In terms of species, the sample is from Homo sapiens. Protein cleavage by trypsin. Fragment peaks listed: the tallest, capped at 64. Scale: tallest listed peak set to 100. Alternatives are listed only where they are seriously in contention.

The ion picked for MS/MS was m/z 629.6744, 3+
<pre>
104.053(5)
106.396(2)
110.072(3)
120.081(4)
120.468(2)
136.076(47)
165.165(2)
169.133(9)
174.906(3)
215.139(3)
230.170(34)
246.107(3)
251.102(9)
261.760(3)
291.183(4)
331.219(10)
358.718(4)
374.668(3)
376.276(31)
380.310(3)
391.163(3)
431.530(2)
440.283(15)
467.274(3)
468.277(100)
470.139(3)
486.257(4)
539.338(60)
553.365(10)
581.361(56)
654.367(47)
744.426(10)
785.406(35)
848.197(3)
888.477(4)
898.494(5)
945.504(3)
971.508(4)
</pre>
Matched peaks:
  376.276 y1 +K(tmt)
  539.338 y2 +Y
  654.367 y3 +D
  785.406 y4 +M
  898.494 y5 +L
  331.219 b1 +(tmt)-T
  468.277 b2 +H
  581.361 b3 +I
  291.183 b3(2+)
  744.426 b4 +Y
  888.477 b6 +SG
  971.508 b7-H2O
  486.257 b7-H2O(2+)
  440.283 a2
  553.365 a3
  215.139 internal TL
  246.107 internal SGT
  251.102 internal YS
  104.053 M immonium
  110.072 H immonium
  136.076 Y immonium
  230.170 cleaved tag
Best candidate: (tmt)-THIYSGTLMDYK(tmt) 0.99
PTMs: a TMT 6/10/11-plex tag on the N-terminus and a TMT 6/10/11-plex tag on K12
Formula: C80[13C]8H137N17[15N]2O24S
Protein match: Tyrosine-protein kinase JAK1 (JAK1, P23458)
Position in protein: 595-606
Organism: Homo sapiens